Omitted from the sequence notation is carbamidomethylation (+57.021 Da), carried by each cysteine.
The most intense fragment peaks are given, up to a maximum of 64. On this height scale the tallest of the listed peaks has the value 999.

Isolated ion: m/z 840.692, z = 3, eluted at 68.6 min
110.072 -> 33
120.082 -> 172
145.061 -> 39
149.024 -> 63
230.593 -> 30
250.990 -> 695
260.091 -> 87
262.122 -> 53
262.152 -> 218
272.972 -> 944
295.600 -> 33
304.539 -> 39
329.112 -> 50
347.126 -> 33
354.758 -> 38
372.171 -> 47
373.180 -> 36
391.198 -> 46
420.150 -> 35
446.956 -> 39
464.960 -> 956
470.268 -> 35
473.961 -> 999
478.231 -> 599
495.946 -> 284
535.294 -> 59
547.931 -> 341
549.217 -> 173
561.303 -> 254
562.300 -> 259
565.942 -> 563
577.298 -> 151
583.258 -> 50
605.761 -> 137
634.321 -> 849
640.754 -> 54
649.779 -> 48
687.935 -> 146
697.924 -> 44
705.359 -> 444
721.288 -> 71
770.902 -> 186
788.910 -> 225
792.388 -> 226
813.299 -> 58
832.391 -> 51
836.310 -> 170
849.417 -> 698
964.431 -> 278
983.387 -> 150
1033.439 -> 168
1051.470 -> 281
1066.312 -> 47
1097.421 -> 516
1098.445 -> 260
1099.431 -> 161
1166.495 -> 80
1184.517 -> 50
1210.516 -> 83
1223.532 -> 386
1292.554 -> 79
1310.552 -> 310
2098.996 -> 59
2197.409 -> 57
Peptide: FSHAM[Oxidation]MDFNLSGDSDGSAGVSESR (tentative) or FSHAMM[Oxidation]DFNLSGDSDGSAGVSESR (tentative)
Same sequence; the site is what is uncertain.
Protein match: Transcription factor SOX-5 (SOX5, P35711); Residues: 518-541; Species: Homo sapiens
Marked peaks under the best match:
y2: 262.15
y3: 391.20
y4: 478.23
y5: 577.30
y6: 634.32
y7: 705.36
y8: 792.39
y9: 849.42
y10: 964.43
y11: 1051.47
y12: 1166.50
y13: 1223.53
y14: 1310.55
b3: 372.17
b6: 721.29
b7: 836.31
b8: 983.39
b9: 1097.42
b9^2: 549.22
b10: 1210.52
b10^2: 605.76
y3-H2O: 373.18
y9-NH3: 832.39
y11-H2O: 1033.44
y14-H2O: 1292.55
b11-NH3^2: 640.75
int(SG): 145.06
int(SGD): 260.09
int(FN): 262.12
immonium H: 110.07
immonium F: 120.08

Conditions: This one is from Homo sapiens. Protease used: trypsin. MS/MS fragmentation: HCD.